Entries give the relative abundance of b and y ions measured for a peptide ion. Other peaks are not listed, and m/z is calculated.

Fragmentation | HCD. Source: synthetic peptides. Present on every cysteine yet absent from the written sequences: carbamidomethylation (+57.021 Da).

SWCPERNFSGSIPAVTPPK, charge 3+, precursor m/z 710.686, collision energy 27
147.11|0.02 (y1+)
244.17|0.06 (y2+)
274.12|0.48 (b2+)
341.22|0.68 (y3+)
355.22|0.42 (y7++)
411.76|0.01 (y8++)
434.15|0.18 (b3+)
442.27|0.13 (y4+)
465.70|0.02 (b7++)
539.23|0.03 (b8++)
541.33|0.05 (y5+)
582.75|0.02 (b9++)
611.26|0.02 (b10++)
612.37|0.05 (y6+)
654.77|0.06 (b11++)
709.42|1.00 (y7+)
735.91|0.03 (y14++)
800.43|0.01 (y15++)
816.35|0.01 (b6+)
822.51|0.03 (y8+)
848.95|0.89 (y16++)
909.54|0.04 (y9+)
928.97|0.61 (y17++)
930.39|0.04 (b7+)
966.56|0.13 (y10+)
1053.59|0.08 (y11+)
1077.46|0.04 (b8+)
1164.49|0.02 (b9+)
1221.51|0.02 (b10+)
1308.54|0.09 (b11+)
1421.63|0.11 (b12+)

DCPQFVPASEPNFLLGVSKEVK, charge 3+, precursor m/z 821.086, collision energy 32
147.11|0.11 (y1+)
246.18|0.13 (y2+)
276.06|0.27 (b2+)
501.18|0.14 (b4+)
503.32|0.05 (y4+)
590.35|0.22 (y5+)
648.24|0.14 (b5+)
665.89|0.28 (y12++)
689.42|0.08 (y6+)
746.44|0.51 (y7+)
747.31|0.06 (b6+)
773.93|0.09 (y14++)
809.45|0.05 (y15++)
857.97|1.00 (y16++)
859.52|0.42 (y8+)
907.51|0.14 (y17++)
972.61|0.20 (y9+)
1093.60|0.04 (y20++)
1119.68|0.10 (y10+)
1233.72|0.04 (y11+)
1330.77|0.55 (y12+)
1459.82|0.06 (y13+)
1546.85|0.10 (y14+)
1617.88|0.06 (y15+)
1714.94|0.22 (y16+)

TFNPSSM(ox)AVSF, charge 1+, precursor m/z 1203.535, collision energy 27
249.12|0.05 (b2+)
363.17|0.16 (b3+)
460.22|0.05 (b4+)
547.25|0.07 (b5+)
570.26|0.08 (y5+)
634.28|0.08 (b6+)
657.29|0.07 (y6+)
781.32|0.24 (b7+)
841.38|1.00 (y8+)
852.36|0.70 (b8+)
951.42|0.56 (b9+)
955.42|0.18 (y9+)
1038.46|0.15 (b10+)